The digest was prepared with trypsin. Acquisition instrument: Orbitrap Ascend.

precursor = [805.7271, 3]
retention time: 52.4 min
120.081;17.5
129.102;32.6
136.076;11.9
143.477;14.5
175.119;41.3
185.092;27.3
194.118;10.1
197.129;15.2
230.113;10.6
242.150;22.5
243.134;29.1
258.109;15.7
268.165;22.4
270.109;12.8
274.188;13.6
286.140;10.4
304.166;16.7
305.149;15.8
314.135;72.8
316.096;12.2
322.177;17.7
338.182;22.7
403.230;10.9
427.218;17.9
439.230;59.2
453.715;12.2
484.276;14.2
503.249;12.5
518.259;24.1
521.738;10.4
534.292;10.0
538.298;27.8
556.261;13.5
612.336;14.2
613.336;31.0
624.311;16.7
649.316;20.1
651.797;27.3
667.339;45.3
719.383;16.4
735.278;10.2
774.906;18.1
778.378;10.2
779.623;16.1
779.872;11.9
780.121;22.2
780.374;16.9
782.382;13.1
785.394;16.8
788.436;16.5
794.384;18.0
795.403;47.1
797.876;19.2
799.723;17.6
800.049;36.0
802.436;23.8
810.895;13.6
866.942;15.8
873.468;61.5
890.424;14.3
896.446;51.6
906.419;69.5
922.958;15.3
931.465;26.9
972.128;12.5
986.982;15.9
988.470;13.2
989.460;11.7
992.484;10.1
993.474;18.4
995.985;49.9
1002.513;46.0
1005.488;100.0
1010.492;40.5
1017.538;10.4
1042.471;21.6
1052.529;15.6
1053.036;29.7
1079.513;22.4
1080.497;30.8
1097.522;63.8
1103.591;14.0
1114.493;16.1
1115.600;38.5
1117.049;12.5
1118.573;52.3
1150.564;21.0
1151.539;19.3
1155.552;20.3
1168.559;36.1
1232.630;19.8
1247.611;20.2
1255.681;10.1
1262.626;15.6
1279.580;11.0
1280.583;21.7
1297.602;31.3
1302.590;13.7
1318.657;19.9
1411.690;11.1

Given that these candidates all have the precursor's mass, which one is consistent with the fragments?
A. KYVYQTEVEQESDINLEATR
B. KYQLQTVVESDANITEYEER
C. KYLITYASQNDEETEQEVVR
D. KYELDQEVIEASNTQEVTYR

D

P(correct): 99%
Fragment assignments: 136.076 is imm(Y) | 175.119 is y_1 | 230.113 is int(TQ) | 243.134 is int(EL) | 258.109 is int(QE) | 338.182 is y_2 | 439.230 is y_3 | 453.715 is b_7²⁺ | 503.249 is b_8²⁺ | 534.292 is b_4 | 538.298 is y_4 | 624.311 is b_10²⁺ | 649.316 is b_5 | 667.339 is y_5 | 778.378 is y_6-NH3 | 795.403 is y_6 | 799.723 is parent-H2O³⁺ | 800.049 is parent-NH3³⁺ | 810.895 is b_14²⁺ | 896.446 is y_7 | 906.419 is b_7 | 988.470 is b_8-NH3 | 992.484 is y_8-H2O | 1005.488 is b_8 | 1010.492 is y_8 | 1079.513 is y_9-H2O | 1080.497 is y_9-NH3 | 1097.522 is y_9 | 1118.573 is b_9 | 1151.539 is y_10-NH3 | 1168.559 is y_10 | 1247.611 is b_10 | 1279.580 is y_11-H2O | 1280.583 is y_11-NH3 | 1297.602 is y_11 | 1318.657 is b_11